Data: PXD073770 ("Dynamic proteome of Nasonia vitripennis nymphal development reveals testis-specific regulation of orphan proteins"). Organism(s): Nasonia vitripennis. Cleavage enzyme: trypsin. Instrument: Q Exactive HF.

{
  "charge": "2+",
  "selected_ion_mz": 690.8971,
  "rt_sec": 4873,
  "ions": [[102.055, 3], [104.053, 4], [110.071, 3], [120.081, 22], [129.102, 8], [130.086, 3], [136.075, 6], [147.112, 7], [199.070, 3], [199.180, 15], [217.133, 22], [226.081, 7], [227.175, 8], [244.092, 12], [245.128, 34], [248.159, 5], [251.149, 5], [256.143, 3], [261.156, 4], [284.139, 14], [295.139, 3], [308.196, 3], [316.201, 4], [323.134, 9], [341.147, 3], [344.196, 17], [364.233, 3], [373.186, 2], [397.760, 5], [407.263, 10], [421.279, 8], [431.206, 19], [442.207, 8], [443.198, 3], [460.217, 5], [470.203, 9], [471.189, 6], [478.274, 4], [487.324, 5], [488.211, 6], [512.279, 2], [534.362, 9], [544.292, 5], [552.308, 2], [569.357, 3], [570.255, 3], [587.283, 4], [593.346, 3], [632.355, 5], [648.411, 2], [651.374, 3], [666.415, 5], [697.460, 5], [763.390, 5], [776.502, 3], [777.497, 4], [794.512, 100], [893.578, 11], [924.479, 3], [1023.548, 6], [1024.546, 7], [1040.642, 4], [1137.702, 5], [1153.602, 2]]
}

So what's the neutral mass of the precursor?
M = (m/z − 1.00728) × 2 = 1379.780 Da.

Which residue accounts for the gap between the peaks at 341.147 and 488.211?
Gap of 147.064 observed, consistent with residue mass 147.068 for phenylalanine (F).

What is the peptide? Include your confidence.
ENPFVPPILINK
Confidence: very high
Also possible: -

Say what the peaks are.
102.055: a1; 120.081: immonium F; 129.102: y1-H2O; 130.086: y1-NH3; 147.112: y1; 199.180: internal IL-CO; 217.133: internal PF-CO; 226.081: b2-H2O; 227.175: internal IL; 244.092: b2; 245.128: internal PF; 261.156: y2; 308.196: internal PPI; 323.134: b3-H2O; 341.147: b3; 344.196: internal PFV; 397.760: y7^2+; 407.263: internal VPPI; 421.279: internal PPIL; 460.217: a4; 470.203: b4-H2O; 471.189: b4-NH3; 487.324: y4; 488.211: b4; 534.362: internal PPILI; 569.357: y10^2+; 570.255: b5-NH3; 587.283: b5; 648.411: internal PPILIN; 697.460: y6; 777.497: y7-NH3; 794.512: y7; 893.578: y8; 1040.642: y9; 1137.702: y10

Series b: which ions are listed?
b2, b3, b4 and b5.

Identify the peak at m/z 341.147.
Identity of m/z 341.147: b3 - the first 3 residues (ENP), charge 1+.